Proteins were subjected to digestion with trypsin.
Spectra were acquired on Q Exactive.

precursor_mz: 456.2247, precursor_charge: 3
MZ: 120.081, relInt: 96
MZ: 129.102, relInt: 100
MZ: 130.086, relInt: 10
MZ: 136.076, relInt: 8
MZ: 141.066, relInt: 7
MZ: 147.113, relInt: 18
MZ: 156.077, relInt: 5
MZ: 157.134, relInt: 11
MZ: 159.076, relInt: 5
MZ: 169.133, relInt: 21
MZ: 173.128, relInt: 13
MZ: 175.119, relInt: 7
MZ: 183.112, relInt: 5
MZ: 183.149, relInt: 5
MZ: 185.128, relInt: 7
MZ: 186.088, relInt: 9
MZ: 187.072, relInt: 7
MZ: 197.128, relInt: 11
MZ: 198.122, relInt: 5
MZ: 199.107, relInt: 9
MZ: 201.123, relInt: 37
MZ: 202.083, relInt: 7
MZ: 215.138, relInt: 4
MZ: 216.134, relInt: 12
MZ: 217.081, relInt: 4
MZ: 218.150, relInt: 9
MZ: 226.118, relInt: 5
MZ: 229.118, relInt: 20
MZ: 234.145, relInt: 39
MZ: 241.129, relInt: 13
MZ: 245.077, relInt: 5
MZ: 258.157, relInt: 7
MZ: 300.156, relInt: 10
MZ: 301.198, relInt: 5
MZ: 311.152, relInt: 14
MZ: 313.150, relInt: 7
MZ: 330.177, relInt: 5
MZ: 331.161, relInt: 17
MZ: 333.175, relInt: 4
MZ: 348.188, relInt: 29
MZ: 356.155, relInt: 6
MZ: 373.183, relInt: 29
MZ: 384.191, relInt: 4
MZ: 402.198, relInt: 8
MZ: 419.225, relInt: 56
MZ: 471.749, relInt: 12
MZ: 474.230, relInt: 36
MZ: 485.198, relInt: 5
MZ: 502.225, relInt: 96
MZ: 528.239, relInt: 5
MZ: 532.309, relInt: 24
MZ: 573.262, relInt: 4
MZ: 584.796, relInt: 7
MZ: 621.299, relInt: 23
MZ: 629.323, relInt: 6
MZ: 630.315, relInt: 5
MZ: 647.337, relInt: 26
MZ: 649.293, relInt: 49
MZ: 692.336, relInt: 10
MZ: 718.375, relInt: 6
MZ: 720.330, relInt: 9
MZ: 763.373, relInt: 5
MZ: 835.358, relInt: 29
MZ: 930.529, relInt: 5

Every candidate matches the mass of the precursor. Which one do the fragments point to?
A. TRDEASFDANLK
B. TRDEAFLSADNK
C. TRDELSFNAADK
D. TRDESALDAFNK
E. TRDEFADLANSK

E, which is TRDEFADLANSK.

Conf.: 99%
Peak identities:
120.081 immonium F
129.102 y(1)-H2O
130.086 y(1)-NH3
147.113 y(1)
157.134 int LA-CO
159.076 int AD-CO
185.128 int LA
186.088 int AN
187.072 int AD
201.123 int DL-CO
202.083 int NS
216.134 y(2)-H2O
217.081 int DE-CO
229.118 int DL
234.145 y(2)
241.129 b(2)-NH3
245.077 int DE
258.157 b(2)
300.156 int ADL
330.177 y(3)-H2O
331.161 y(3)-NH3
348.188 y(3)
356.155 b(3)-NH3
373.183 b(3)
402.198 y(4)-NH3
419.225 y(4)
474.230 a(4)
485.198 b(4)-NH3
502.225 b(4)
532.309 y(5)
621.299 a(5)
629.323 y(6)-H2O
630.315 y(6)-NH3
647.337 y(6)
649.293 b(5)
692.336 a(6)
718.375 y(7)
720.330 b(6)
835.358 b(7)